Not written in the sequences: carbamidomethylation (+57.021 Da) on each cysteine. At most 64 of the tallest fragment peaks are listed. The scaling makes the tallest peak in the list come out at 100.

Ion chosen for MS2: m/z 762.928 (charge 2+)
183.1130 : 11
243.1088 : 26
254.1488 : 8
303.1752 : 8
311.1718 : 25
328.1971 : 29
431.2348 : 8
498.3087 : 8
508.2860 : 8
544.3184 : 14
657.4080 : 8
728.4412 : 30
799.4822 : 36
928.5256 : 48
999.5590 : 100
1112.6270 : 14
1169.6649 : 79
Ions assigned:
mz,ion
303.1752,y2 +QR
431.2348,y3 +Q
544.3184,y4 +L
657.4080,y5 +I
728.4412,y6 +A
799.4822,y7 +A
928.5256,y8 +E
999.5590,y9 +A
1112.6270,y10 +L
1169.6649,y11 +G
243.1088,b4
508.2860,b7-H2O
Candidate: GGAGLGLAEAAILQQR 99%
Modified residues: none
Elemental formula: C65H113N21O21
Share of listed intensity explained: 82%
Bonds covered: 11 of 15

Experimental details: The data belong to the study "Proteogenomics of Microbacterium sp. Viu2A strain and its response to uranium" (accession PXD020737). The sample under study is from Microbacterium sp. Sample details: strain: Viu2A. Cleavage enzyme: trypsin. Mass spectrometer used: Q Exactive HF.